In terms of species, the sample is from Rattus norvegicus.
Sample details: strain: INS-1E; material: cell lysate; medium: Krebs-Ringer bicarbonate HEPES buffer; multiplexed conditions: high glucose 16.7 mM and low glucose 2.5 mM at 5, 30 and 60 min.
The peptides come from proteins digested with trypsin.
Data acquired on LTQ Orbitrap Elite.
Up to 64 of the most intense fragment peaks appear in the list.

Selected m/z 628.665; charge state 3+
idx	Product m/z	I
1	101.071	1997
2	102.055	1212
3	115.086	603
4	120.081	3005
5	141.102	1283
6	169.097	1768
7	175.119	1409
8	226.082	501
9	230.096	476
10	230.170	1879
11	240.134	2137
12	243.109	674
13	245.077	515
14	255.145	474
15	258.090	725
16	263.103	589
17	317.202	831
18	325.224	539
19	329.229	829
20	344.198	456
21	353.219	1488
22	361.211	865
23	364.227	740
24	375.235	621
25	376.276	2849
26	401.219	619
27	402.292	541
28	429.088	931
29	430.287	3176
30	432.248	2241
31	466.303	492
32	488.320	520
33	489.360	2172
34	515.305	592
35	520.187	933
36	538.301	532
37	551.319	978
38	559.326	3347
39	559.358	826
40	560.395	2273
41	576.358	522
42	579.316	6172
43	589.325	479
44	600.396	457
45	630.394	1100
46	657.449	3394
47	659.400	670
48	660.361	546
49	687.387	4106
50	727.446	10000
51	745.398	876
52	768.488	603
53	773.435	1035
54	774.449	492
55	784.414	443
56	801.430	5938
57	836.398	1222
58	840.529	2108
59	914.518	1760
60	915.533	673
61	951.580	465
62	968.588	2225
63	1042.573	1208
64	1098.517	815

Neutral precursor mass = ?
1882.973 Da, from (m/z − 1.00728) × 3.

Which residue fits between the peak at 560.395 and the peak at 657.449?
The spacing of 97.054 matches proline (P), whose residue mass is 97.053.

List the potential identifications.
(tmt)-MAFPC(cam)FDEPALK(tmt)
Chance of being right: 99%

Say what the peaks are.
b3+ at 579.316, y4+ at 657.449, F immonium at 120.081, y1+ at 376.276, y3+ at 560.395, b2+ at 432.248, y2+ at 489.360, cleaved tag at 230.170, b5+ at 836.398, E immonium at 102.055, a3+ at 551.319, internal PC(cam)FD at 520.187, b1+ at 361.211, y4++ at 329.229, y5-H2O+ at 768.488

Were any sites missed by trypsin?
Count: 0.

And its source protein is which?
Endoplasmic reticulum aminopeptidase 1 (Erap1, Q9JJ22), residues 178 to 189.

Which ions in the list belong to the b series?
b1, b2, b3 and b5.